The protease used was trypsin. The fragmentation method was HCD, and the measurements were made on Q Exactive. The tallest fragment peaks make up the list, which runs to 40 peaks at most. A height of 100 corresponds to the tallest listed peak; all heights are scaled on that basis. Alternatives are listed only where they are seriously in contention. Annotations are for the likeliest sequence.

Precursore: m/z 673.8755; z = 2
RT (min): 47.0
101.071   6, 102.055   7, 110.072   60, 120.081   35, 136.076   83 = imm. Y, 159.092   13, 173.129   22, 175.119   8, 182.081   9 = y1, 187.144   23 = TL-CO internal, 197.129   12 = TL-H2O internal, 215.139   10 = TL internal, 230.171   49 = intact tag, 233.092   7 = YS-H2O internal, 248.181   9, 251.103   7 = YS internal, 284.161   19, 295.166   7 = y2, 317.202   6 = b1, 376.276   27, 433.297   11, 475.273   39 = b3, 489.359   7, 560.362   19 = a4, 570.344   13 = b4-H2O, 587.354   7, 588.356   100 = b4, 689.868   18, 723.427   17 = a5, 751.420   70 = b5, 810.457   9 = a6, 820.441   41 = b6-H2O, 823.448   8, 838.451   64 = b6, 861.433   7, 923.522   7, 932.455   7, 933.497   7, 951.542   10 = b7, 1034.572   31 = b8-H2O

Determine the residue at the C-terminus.
Y, tyrosine.

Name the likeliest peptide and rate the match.
1. [TMT6plex]-SGTLYSLTLY: 99%

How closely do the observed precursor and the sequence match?
Since the calculated m/z is 673.8739, the error works out to +2.4 ppm.

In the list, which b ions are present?
b1, b3, b4, b5, b6 and b7.